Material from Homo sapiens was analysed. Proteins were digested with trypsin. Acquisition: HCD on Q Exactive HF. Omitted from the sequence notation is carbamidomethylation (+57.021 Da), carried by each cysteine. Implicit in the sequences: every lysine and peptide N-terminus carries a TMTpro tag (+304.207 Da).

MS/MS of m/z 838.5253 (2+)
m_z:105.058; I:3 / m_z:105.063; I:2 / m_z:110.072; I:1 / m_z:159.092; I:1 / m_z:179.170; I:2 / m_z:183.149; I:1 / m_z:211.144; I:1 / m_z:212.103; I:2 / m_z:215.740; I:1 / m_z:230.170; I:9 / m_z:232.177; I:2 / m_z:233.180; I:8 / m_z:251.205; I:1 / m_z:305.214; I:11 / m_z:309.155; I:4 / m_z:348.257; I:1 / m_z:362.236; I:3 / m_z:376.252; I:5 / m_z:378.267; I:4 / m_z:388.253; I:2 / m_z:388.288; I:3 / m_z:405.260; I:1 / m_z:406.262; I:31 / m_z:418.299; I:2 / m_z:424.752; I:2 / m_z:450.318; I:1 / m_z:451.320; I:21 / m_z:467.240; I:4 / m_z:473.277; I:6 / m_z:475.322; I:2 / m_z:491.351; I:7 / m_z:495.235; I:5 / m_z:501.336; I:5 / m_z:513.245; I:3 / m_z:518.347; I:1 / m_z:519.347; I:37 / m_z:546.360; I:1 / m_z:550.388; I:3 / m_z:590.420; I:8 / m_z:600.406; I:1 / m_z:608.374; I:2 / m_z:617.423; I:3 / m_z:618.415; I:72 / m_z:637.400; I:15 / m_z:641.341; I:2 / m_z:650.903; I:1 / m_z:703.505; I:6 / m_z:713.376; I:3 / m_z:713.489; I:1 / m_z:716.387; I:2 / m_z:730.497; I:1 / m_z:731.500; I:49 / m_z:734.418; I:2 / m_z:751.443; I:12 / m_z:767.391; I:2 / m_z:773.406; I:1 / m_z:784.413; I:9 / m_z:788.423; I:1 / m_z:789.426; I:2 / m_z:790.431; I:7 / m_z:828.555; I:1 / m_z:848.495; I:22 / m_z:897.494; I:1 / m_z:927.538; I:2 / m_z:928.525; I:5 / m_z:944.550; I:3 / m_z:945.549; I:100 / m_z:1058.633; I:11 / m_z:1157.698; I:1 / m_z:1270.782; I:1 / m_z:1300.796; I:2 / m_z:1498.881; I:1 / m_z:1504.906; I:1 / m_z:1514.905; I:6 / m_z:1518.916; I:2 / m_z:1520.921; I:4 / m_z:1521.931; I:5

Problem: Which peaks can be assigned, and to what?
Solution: y5 945.549, b3 618.415, b4 731.500, b2 519.347, b1 406.262, y4 848.495, y1 451.320, y2 637.400, y3 751.443, whole tag 305.214, y6 1058.633, a3 590.420, a2 491.351, y5++ 473.277, a4 703.505, b2-H2O 501.336, PPNW internal 495.235, y5-NH3 928.525, a1 378.267, PPN internal 309.155, y4++ 424.752, PN internal 212.103, y3-NH3 734.418, b3-H2O 600.406, b5 828.555, y8 1270.782, b4-H2O 713.489, LP-CO internal 183.149, imm(W) 159.092, y7 1157.698, LP internal 211.144

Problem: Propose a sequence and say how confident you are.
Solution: TIVLPPNWK
Assignment confidence: 0.99
Runners-up: nothing close

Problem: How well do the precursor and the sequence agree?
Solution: m/z calculated: 838.5232. Resulting error: +2.5 ppm.

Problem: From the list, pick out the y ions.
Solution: y1, y2, y3, y4, y5, y6, y7 and y8.